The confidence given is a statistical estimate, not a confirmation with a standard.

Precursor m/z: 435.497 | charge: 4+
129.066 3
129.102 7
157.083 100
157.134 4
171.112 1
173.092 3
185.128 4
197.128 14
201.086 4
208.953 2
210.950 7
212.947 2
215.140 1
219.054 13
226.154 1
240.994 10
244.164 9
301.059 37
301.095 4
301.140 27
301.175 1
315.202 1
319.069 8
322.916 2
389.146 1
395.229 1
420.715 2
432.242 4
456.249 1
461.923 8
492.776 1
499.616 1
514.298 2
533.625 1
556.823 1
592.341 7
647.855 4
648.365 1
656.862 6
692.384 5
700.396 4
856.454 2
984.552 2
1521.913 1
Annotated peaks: 244.164 [y2 +PK], 315.202 [y3 +A], 514.298 [y5 +AQ], 856.454 [y8 +LND], 984.552 [y9 +K], 492.776 [y9 2+], 556.823 [y10 2+ +K], 592.341 [y11 2+ +A], 395.229 [y11 3+], 656.862 [y12 2+ +E], 692.384 [y13 2+ +A], 461.923 [y13 3+], 499.616 [y14 3+ +L], 129.102 [y1-H2O], 226.154 [y2-H2O], 647.855 [y12-H2O 2+], 215.140 [a2]
Peptide: EILAEAKKLNDAQAPK (0.99)
Calculated monoisotopic mass: 1737.9625 Da
Intensity explained: 19%
Backbone bonds with an ion: 10 of 15
Stretches of unproven order: E1-I2, L9-D11, A12-Q13, P15-K16

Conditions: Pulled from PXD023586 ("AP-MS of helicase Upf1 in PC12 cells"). The sample was obtained from Rattus norvegicus. Sample conditions: strain: PC12; material: cells; treatment: none (naive); extract: immunoprecipitate, on-bead tryptic digest; mixed pair: Upf1 IP (heavy 18O) and IgG control IP (light 16O). For digestion, trypsin was used. Spectra were acquired by HCD fragmentation; the instrument was Q Exactive.